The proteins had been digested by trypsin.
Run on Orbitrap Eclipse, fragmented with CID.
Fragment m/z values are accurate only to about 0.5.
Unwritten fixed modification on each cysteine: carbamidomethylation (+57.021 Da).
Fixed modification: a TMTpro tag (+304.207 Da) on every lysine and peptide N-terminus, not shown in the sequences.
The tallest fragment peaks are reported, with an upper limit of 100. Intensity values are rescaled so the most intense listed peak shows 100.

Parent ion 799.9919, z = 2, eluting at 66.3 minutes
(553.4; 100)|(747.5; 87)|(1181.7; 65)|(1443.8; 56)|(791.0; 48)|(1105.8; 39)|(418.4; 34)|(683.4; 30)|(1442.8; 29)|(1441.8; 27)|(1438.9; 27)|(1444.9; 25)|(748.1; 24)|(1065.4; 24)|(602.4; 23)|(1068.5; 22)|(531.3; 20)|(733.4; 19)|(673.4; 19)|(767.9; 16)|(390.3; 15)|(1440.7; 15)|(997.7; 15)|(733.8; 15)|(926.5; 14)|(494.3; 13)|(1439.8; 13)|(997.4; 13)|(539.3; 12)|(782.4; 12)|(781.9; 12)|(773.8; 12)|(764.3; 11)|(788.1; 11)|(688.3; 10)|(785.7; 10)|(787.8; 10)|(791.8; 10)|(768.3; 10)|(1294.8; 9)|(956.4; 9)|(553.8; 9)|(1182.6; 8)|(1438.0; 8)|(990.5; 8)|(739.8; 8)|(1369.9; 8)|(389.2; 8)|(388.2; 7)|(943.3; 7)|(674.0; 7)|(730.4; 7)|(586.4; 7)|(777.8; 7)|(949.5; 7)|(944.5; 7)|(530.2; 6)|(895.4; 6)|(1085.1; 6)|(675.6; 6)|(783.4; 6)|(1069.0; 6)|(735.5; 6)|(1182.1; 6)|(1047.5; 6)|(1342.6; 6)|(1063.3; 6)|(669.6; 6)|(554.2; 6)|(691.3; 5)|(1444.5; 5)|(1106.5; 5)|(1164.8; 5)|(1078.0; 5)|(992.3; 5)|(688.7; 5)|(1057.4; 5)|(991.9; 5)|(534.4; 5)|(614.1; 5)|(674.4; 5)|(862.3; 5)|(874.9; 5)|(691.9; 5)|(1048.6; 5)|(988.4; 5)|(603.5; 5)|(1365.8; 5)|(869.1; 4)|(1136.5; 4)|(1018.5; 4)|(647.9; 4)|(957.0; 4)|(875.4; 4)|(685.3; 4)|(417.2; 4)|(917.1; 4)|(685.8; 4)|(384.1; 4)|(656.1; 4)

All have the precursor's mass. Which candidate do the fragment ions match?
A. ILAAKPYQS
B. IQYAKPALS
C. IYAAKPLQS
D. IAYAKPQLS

The answer is A. Matching b and y ions: 15 for A, 4 for B, 6 for C and 4 for D.

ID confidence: 0.99
Fragment annotation: 494.3 is y4, 926.5 is y5, 997.4 is y6, 1068.5 is y7, 1181.7 is y8, 418.4 is b1, 531.3 is b2, 602.4 is b3, 673.4 is b4, 1105.8 is b5, 553.4 is b5 2+, 1365.8 is b7, 683.4 is b7 2+, 747.5 is b8 2+, 390.3 is a1, 791.0 is precursor-H2O 2+, 603.5 is b3 iso1